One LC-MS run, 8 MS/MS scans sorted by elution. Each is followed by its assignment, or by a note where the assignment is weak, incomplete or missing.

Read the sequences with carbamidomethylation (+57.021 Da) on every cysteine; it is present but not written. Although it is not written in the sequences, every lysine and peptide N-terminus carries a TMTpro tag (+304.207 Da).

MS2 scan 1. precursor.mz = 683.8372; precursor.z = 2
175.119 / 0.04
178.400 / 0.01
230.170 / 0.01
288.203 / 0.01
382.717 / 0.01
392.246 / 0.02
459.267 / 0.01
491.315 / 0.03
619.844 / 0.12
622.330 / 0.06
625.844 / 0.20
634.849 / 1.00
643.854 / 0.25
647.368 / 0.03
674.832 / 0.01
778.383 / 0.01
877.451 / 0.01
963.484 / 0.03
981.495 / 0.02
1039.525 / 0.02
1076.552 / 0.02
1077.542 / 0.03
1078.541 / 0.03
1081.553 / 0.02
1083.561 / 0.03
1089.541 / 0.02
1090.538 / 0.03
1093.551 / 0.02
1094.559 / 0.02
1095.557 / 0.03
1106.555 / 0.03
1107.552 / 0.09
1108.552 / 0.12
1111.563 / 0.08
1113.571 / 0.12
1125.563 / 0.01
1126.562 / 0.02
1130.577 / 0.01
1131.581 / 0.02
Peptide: SVSS(ph)YGNIR
Certainty: tentative
Next best: SVS(ph)SYGNIR (tentative)
Protein match: Regulatory-associated protein of mTOR (RPTOR, Q8N122); Protein positions: 719-727; Species: Homo sapiens
What each peak is, taking the likeliest candidate: y1+ 175.119 | y2+ 288.203 | y4+ 459.267 | y5+ 622.330 | b1+ 392.246 | b2+ 491.315 | y7-H3PO4+ 778.383 | y8-H3PO4+ 877.451 | b4-H3PO4+ 647.368 | b7-H3PO4+ 981.495 | precursor-H3PO4++ 634.849 | precursor-H2O++ 674.832

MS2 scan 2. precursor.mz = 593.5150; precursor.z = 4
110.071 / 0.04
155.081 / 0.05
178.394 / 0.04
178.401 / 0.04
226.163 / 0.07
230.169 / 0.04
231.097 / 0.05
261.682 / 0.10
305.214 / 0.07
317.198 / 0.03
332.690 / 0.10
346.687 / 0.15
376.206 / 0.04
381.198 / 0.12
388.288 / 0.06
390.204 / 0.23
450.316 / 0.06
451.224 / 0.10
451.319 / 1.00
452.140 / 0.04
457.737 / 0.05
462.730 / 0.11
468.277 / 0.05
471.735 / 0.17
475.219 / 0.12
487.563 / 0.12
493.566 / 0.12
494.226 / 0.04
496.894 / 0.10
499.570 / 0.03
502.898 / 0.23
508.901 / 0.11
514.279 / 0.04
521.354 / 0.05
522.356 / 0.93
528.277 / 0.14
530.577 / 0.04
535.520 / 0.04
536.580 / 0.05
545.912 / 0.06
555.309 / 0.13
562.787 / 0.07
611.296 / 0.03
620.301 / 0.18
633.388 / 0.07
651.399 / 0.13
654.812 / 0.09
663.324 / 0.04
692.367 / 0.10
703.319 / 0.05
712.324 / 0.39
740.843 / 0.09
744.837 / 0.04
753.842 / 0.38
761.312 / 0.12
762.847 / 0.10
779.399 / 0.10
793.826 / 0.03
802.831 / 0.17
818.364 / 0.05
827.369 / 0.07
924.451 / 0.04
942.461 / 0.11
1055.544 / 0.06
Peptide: YSHSYLS(ph)DS(ph)DTEAK
Certainty: good
Next best: YSHSYLS(ph)DSDT(ph)EAK (speculative)
Mods: phosphorylation on S7 and phosphorylation on S9; Calculated mass: 2370.0315 Da; Protein match: Unconventional myosin-XVIIIa (MYO18A, Q92614); Protein positions: 2035-2048; Species: Homo sapiens
What each peak is, taking the likeliest candidate: y1+ 451.319 | y1++ 226.163 | y2+ 522.356 | y2++ 261.682 | y3+ 651.399 | b1+ 468.277 | b2+ 555.309 | b3+ 692.367 | b3++ 346.687 | b4+ 779.399 | b4++ 390.204 | b5+ 942.461 | b5++ 471.735 | b6+ 1055.544 | b6++ 528.277 | y3-H2O+ 633.388 | y3-H2O++ 317.198 | b4-H2O++ 381.198 | b5-H2O+ 924.451 | b5-H2O++ 462.730 | b7-H3PO4++ 562.787 | b8-H3PO4++ 620.301 | b10-H3PO4++ 761.312 | internal TE 231.097 | immonium H 110.071 | tag ion 305.214

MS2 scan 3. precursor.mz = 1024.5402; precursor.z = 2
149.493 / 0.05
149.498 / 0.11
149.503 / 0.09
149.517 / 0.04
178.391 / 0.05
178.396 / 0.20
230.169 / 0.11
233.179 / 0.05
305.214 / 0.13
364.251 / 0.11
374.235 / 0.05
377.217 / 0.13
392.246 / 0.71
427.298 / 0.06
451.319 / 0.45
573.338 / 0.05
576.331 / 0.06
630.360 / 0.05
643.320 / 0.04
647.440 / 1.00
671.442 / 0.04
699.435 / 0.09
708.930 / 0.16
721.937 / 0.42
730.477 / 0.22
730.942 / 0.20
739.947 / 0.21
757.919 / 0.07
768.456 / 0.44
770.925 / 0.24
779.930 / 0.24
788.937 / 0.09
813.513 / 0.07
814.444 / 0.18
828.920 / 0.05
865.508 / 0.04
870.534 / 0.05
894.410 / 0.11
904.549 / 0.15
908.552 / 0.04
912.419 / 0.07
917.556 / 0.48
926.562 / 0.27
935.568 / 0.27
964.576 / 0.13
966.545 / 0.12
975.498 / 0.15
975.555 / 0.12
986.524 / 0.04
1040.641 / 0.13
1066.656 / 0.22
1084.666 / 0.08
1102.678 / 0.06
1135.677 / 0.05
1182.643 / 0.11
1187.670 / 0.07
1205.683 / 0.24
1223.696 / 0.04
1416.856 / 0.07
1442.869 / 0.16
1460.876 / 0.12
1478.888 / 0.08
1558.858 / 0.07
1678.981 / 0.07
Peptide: SPPLS(ph)PVGTT(ph)PVK
Certainty: firm
Mods: phosphorylation on S5 and phosphorylation on T10; Calculated mass: 2047.0653 Da; Protein match: Ashwin (C2orf49, Q9BVC5); Protein positions: 189-201; Species: Homo sapiens
What each peak is: y1+ 451.319 | y3+ 647.440 | y6+ 986.524 | y8+ 1182.643 | y12++ 828.920 | b1+ 392.246 | b4+ 699.435 | y4-H3PO4+ 730.477 | y8-H3PO4+ 1084.666 | y12-H3PO4+ 1558.858 | y12-H3PO4++ 779.930 | b5-H3PO4+ 768.456 | b6-H3PO4+ 865.508 | b7-H3PO4+ 964.576 | a1+ 364.251 | a4+ 671.442 | precursor-H3PO4++ 975.555 | tag ion 305.214

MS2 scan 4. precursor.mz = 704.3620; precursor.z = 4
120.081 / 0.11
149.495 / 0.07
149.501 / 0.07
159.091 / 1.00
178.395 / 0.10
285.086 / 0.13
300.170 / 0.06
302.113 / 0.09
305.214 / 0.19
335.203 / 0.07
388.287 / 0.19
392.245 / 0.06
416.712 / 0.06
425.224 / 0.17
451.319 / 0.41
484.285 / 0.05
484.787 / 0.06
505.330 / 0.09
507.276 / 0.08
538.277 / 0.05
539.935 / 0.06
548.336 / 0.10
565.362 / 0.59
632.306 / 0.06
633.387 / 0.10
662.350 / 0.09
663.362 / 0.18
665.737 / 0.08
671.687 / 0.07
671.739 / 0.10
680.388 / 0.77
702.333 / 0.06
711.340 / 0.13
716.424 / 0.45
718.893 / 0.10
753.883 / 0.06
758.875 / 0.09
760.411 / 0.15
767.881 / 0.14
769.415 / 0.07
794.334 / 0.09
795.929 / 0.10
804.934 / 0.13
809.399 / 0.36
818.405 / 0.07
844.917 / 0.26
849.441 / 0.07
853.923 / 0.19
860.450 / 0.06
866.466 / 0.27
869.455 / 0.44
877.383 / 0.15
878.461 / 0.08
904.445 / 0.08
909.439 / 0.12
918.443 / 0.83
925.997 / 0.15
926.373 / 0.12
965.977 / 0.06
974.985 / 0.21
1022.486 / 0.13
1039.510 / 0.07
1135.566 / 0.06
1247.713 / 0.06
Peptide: SIQT(ph)PQSHGTLTAELWDNK
Certainty: firm
Mods: phosphorylation on T4; Calculated mass: 2813.4246 Da; Protein match: Protein PRRC2C (PRRC2C, Q9Y520); Protein positions: 1977-1995; Species: Homo sapiens
What each peak is: y1+ 451.319 | y2+ 565.362 | y3+ 680.388 | y4+ 866.466 | b1+ 392.245 | b2+ 505.330 | b3+ 633.387 | b6+ 1039.510 | b8++ 632.306 | b10++ 711.340 | b11++ 767.881 | b12++ 818.405 | b13++ 853.923 | b14++ 918.443 | b15++ 974.985 | y2-NH3+ 548.336 | y3-NH3+ 663.362 | y4-NH3+ 849.441 | y4-NH3++ 425.224 | b4-H3PO4+ 716.424 | b6-NH3+ 1022.486 | b10-H3PO4++ 662.350 | b10-H2O++ 702.333 | b11-H3PO4++ 718.893 | b11-H2O++ 758.875 | b12-H3PO4++ 769.415 | b12-H2O++ 809.399 | b13-H3PO4++ 804.934 | b13-H2O++ 844.917 | b14-H3PO4++ 869.455 | b14-H2O++ 909.439 | b15-H3PO4++ 925.997 | b15-H2O++ 965.977 | internal LW 300.170 | internal WD 302.113 | immonium W 159.091 | tag ion 305.214

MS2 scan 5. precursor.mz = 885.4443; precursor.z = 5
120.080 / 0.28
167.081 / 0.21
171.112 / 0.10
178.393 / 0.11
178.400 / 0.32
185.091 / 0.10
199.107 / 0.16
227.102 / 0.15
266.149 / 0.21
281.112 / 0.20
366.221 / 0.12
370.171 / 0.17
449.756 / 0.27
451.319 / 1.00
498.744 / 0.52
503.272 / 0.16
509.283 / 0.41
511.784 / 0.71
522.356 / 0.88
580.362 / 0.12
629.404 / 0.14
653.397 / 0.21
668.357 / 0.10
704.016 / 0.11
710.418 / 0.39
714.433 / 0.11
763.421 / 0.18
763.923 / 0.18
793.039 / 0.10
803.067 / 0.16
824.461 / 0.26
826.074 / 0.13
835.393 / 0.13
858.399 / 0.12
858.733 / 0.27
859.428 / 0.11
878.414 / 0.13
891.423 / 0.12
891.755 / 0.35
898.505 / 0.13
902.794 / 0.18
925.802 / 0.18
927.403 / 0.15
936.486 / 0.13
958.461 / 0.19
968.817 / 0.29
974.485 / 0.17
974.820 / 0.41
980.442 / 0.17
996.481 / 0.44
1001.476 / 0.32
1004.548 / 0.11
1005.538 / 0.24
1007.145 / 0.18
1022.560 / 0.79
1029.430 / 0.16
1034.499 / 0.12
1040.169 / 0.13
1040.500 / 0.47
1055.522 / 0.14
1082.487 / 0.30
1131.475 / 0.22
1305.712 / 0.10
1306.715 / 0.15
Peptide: RVS(ph)GPDPKPGSNCS(ph)PAQSVLSEVPSVPTNGMAK
Certainty: fair
Next best: RVS(ph)GPDPKPGS(ph)NCSPAQSVLSEVPSVPTNGMAK (speculative)
Protein match: Ubiquitin-like modifier-activating enzyme 1 (UBA1, P22314); Protein positions: 11-43; Species: Homo sapiens
What each peak is, taking the likeliest candidate: y1+ 451.319 | y2+ 522.356 | y3+ 653.397 | y4+ 710.418 | y5+ 824.461 | y7+ 1022.560 | y7++ 511.784 | y10+ 1305.712 | b6+ 996.481 | b6++ 498.744 | b8++ 763.421 | b8+++ 509.283 | b17+++ 835.393 | b22+++ 1007.145 | b23+++ 1040.169 | y7-H2O+ 1004.548 | y7-NH3+ 1005.538 | y7-NH3++ 503.272 | b3-H3PO4+ 629.404 | b6-H3PO4+ 898.505 | b6-H3PO4++ 449.756 | b8-H3PO4++ 714.433 | b14-H3PO4++ 1055.522 | internal PS-H2O 167.081 | internal PT-CO 171.112 | internal PS 185.091 | internal PT 199.107 | internal PTNG 370.171 | b8++ M+1 763.923 | b23+++ M+1 1040.500 | y10+ M+1 1306.715

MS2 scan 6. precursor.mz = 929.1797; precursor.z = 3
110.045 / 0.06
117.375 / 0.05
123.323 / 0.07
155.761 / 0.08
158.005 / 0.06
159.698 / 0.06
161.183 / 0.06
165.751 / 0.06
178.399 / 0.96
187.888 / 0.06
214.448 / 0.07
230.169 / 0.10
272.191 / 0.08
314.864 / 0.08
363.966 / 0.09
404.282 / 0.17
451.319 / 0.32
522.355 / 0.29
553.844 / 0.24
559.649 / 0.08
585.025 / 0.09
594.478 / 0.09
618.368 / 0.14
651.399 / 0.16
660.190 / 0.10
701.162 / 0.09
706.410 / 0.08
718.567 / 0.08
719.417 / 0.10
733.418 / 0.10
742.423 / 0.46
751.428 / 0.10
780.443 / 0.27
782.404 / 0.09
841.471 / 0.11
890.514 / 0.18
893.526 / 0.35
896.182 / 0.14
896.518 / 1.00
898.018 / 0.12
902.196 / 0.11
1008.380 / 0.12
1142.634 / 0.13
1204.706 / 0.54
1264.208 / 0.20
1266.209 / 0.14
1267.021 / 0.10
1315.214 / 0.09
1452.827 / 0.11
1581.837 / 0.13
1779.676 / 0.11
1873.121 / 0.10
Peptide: VSKNS(ph)ETFPTILEEAK
Certainty: fair
Next best: VS(ph)KNSETFPTILEEAK (speculative)
Protein match: Protein diaphanous homolog 1 (DIAPH1, O60610); Protein positions: 1250-1265; Species: Homo sapiens
What each peak is, taking the likeliest candidate: y1+ 451.319 | y2+ 522.355 | y3+ 651.399 | y4+ 780.443 | y5+ 893.526 | y8+ 1204.706 | y10+ 1452.827 | b1+ 404.282 | y15-H3PO4++ 1142.634 | b5-H3PO4++ 553.844 | b6-H3PO4++ 618.368 | b8-H3PO4++ 742.423 | b8-H2O++ 782.404 | b10-H3PO4++ 841.471 | b11-H3PO4++ 898.018 | precursor-H3PO4+++ 896.518

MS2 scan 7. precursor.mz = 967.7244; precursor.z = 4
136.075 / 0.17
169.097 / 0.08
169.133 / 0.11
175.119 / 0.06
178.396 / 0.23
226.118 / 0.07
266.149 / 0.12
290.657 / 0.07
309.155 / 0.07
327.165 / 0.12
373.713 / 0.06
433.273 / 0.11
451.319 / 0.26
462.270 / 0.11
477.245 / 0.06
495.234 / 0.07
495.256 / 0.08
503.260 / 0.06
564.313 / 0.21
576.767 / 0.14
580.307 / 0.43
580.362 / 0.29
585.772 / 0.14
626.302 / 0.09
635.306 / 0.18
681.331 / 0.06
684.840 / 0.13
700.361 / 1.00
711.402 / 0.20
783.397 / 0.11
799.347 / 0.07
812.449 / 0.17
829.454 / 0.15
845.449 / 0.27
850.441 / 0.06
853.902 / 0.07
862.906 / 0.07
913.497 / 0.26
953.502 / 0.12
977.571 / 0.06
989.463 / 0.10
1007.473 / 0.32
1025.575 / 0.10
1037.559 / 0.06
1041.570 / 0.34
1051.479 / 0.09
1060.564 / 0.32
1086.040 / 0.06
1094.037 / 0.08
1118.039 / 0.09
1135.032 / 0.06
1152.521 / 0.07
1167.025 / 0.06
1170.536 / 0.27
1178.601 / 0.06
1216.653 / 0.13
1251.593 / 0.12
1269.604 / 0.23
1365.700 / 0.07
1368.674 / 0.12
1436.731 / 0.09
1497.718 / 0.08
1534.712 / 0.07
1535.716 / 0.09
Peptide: GAM(ox)PPAPVPAGTPAPPGPATMM(ox)PDGTLGLT(ph)PPTTER
Certainty: tentative
Next best: GAM(ox)PPAPVPAGTPAPPGPATM(ox)MPDGTLGLT(ph)PPTTER (tentative)
Protein match: Non-POU domain-containing octamer-binding protein (NONO, Q15233); Protein positions: 399-434; Species: Homo sapiens
What each peak is, taking the likeliest candidate: y1+ 175.119 | y6+ 700.361 | y9+ 1051.479 | y14+ 1534.712 | y22++ 1167.025 | b2+ 433.273 | b3+ 580.307 | b6+ 845.449 | b8+ 1041.570 | y7-H3PO4+ 783.397 | y9-H3PO4+ 953.502 | y14-H3PO4+ 1436.731 | y22-H3PO4++ 1118.039 | y22-CH4SO++ 1135.032 | b8-CH4SO+ 977.571 | internal PAG 226.118 | internal PPA 266.149 | internal PAGT 327.165 | internal PPAPV 462.270 | internal PAGTPA 495.256 | y14+ M+1 1535.716

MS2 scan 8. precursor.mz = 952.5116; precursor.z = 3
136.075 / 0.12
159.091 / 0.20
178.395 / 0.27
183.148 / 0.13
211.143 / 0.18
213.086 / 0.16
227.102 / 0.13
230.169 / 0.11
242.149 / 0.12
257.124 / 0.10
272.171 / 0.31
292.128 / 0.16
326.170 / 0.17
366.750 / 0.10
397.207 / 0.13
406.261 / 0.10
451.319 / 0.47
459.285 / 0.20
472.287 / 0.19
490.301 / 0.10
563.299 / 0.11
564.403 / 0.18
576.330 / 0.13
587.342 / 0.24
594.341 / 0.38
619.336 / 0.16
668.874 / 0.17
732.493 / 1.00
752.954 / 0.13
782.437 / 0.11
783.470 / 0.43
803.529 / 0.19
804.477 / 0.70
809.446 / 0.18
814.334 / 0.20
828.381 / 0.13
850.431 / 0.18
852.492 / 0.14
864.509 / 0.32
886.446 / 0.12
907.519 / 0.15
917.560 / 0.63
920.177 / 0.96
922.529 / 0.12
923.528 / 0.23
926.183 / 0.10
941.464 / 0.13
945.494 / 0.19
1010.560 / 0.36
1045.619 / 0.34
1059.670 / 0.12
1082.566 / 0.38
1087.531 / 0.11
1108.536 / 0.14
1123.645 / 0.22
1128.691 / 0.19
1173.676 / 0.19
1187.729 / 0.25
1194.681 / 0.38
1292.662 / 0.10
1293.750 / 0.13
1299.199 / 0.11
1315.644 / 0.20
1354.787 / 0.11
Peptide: TSTPLLQQYQVALSAS(ph)PLTSLPR
Certainty: firm
Mods: phosphorylation on S16; Calculated mass: 2854.5166 Da; Protein match: Chromodomain-helicase-DNA-binding protein 9 (CHD9, Q3L8U1); Protein positions: 2011-2033; Species: Homo sapiens
What each peak is: y2+ 272.171 | y4+ 472.287 | y7+ 783.470 | y10+ 1108.536 | y12+ 1292.662 | b1+ 406.261 | b3+ 594.341 | b5+ 804.477 | b6+ 917.560 | b7+ 1045.619 | b8+ 1173.676 | y8-H3PO4+ 852.492 | y9-H3PO4+ 923.528 | y10-H3PO4+ 1010.560 | y11-H3PO4+ 1123.645 | y12-H3PO4+ 1194.681 | y13-H3PO4+ 1293.750 | b3-H2O+ 576.330 | immonium Y 136.075

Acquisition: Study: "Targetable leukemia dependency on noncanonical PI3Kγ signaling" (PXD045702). This sample is of Homo sapiens origin. Sample conditions: extract: phosphopeptide enrichment (Fe-NTA). Proteolytic enzyme: trypsin. Mass spectrometer Orbitrap Fusion Lumos, fragmentation HCD.